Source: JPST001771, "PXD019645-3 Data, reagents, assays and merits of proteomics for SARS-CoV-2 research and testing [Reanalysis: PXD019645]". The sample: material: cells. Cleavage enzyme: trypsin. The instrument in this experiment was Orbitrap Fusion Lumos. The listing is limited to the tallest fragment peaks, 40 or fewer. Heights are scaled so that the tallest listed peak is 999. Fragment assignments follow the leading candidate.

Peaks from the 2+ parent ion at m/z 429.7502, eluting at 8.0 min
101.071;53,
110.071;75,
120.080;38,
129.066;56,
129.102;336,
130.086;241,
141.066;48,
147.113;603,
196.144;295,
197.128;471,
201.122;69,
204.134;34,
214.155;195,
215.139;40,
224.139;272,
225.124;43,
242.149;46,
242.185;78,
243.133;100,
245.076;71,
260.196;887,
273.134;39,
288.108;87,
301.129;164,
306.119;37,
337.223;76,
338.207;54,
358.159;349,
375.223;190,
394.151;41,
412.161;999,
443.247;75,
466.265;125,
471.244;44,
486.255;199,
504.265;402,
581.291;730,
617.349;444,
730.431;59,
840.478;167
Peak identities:
101.071  a1
129.102  y1-H2O
130.086  y1-NH3
147.113  y1
214.155  a2
215.139  internal LE-CO
224.139  b2-H2O
225.124  b2-NH3
242.149  b2
242.185  y2-H2O
243.133  internal LE
245.076  internal ED
260.196  y2
337.223  b3-H2O
338.207  b3-NH3
358.159  internal LED
375.223  y3
466.265  b4-H2O
471.244  internal LLED
486.255  y4-H2O
504.265  y4
581.291  b5-H2O
617.349  y5
730.431  y6
Suggested sequence: QLLEDIK
Confidence: 0.65
Alternatives: QLLEDLK [0.35]
Observed mass: 857.486 Da